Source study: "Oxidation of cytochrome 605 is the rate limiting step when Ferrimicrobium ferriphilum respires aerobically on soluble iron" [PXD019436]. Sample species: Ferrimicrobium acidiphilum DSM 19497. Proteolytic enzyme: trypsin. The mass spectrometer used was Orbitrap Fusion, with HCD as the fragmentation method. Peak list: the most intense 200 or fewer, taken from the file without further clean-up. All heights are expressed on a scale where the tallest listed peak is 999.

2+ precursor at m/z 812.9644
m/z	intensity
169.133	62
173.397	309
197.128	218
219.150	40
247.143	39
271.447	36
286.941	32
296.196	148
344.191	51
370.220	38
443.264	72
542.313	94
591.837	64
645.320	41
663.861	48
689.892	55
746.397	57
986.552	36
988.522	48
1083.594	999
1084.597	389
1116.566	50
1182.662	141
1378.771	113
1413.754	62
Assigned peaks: 169.133 = int(PV-CO), 197.128 = int(PV), 219.150 = a2, 247.143 = b2, 296.196 = int(PVV), 344.191 = b3, 443.264 = b4, 591.837 = y11++, 689.892 = y13++, 986.552 = y9, 1083.594 = y10, 1084.597 = y10 13C, 1182.662 = y11, 1378.771 = y13
ID: VFPVVPGWDLAGIVR [90%]
Mods: none
Chemical formula: C79H121N19O18
Share of listed intensity explained: 75%
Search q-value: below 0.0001
Source protein: Zinc-type alcohol dehydrogenase-like protein (FEAC_15920, A0A0D8FTQ5)
Stretches of unproven order: V1-F2, G7-R15